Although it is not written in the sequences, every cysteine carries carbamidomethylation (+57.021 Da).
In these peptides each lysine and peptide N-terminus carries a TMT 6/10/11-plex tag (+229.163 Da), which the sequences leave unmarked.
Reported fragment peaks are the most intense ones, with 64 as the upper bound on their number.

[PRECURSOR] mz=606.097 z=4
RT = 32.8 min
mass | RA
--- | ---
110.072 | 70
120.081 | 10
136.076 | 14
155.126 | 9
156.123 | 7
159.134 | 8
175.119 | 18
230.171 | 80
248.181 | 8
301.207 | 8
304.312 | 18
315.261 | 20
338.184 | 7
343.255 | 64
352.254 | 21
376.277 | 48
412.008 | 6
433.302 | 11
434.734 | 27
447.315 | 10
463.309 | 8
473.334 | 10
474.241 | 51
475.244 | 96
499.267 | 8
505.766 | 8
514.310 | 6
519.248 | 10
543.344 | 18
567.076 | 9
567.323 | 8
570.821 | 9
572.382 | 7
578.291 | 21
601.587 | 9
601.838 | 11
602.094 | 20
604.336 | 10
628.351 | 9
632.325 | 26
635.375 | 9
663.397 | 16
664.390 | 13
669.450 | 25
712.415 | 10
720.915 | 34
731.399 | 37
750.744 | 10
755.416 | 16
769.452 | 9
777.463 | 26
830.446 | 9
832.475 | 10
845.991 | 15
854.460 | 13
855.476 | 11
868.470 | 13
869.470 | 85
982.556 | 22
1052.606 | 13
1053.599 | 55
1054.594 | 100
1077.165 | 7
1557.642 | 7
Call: ECIVHLCVAKPDRPLR - 90%
Modified residues: only the fixed ones
Elemental formula: C100[13C]8H183N29[15N]2O27S2
Calculated mass: 2420.3550 Da
Share of listed intensity explained: 30%
Cleavages seen: 6 of 15
Observed mass: 2420.359 Da
Annotated peaks:
110.07  Imm-H
175.12  y1
230.17  whole tag
434.73  b5^2
519.25  b2
601.59  p-18^4
601.84  p-17^4
602.09  p-17^4 isotope
604.34  a3
632.33  b3
712.42  y10-17^2
720.92  y10^2
731.40  b4
777.46  y11^2
845.99  y12^2
868.47  b5

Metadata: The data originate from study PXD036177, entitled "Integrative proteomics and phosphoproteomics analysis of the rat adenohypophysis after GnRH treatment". The material is from Rattus norvegicus. Experimental condition: material: adenohypophysis; multiplexed conditions: negative control and GnRH (gonadorelin) treated. Protein digestion was performed with trypsin. Instrument: Q Exactive HF (fragmentation by HCD).